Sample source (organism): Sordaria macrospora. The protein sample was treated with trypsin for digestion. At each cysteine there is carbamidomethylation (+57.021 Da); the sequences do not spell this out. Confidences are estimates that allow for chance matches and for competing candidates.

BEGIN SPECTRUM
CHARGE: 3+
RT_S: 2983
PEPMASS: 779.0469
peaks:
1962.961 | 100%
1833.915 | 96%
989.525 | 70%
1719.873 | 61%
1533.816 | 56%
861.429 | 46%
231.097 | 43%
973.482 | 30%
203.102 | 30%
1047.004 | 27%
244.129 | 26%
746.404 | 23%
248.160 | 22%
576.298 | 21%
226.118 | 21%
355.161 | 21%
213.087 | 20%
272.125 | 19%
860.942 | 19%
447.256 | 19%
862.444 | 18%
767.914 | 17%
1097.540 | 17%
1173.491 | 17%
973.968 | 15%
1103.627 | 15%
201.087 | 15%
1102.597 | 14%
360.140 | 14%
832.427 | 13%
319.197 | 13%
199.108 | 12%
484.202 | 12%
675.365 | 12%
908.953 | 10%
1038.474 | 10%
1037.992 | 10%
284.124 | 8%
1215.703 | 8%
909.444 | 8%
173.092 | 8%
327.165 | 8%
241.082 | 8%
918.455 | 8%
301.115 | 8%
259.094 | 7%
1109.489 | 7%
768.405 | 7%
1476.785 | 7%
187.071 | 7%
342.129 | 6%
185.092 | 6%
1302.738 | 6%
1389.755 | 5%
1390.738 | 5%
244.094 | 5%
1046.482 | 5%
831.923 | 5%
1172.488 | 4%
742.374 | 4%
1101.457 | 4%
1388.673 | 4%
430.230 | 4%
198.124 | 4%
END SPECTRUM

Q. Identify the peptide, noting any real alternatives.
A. AATEENGEGSSSLIKDAVEQATK (99%)

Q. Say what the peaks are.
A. internal-AT 173.092, internal-GE 187.071, internal-TE-28 203.102, internal-TE-18 213.087, b3-18 226.118, internal-TE 231.097, internal-EE-18 241.082, internal-EN 244.094, b3 244.129, y2 248.160, internal-EE 259.094, internal-ENG 301.115, y3 319.197, internal-TEE-18 342.129, b4-18 355.161, internal-TEE 360.140, y4-17 430.230, y4 447.256, b5-18 484.202, y5 576.298, y6 675.365, y7 746.404, y16^2 831.923, y8 861.429, y18-17^2 908.953, y9 989.525, y20-17^2 1037.992, y11 1215.703, y13 1389.755, y14 1476.785, y15 1533.816, y17 1719.873, y18 1833.915, y19 1962.961

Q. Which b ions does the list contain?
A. b3.

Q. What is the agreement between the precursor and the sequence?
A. Since the calculated m/z is 779.0468, the error works out to +0.1 ppm.

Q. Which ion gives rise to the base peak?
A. The signal at m/z 1962.961 is annotated y19: the last 19 residues (ENGEGSSSLIKDAVEQATK), charge 1+.

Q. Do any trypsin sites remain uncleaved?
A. 1, on the C-terminal side of K15.